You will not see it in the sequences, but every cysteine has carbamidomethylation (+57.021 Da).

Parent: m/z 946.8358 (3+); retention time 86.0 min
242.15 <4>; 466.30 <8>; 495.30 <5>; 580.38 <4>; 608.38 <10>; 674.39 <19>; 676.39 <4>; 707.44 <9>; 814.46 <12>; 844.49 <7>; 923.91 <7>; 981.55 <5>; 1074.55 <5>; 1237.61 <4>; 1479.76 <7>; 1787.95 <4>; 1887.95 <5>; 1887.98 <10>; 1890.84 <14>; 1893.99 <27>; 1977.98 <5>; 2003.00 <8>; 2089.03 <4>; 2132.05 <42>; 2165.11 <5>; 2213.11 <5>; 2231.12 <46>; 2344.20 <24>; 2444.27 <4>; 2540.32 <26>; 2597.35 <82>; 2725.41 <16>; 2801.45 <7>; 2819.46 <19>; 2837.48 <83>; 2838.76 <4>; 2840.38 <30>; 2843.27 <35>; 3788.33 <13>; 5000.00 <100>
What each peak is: 674.39 (y6) | 844.49 (y8) | 981.55 (y9) | 1887.98 (y17) | 2003.00 (y18) | 2132.05 (y19) | 2725.41 (y25) | 707.44 (b7) | 2165.11 (b20) | 1977.98 (b18-NH3) | 1074.55 (b20-NH3++)
ID: INGPVLIEDTSLCFNALHGLPGPYIK, fairly confident
Modifications: only the fixed ones | Formula: C130H204N32O37S | Calculated mass: 2837.4786 Da | Precursor error: +2.5 ppm | Matched intensity: 18% | Bonds covered: 7 of 25 | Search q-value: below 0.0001

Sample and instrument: Organism: Adineta vaga. Digestion of the proteins employed trypsin. MS instrument: timsTOF Pro.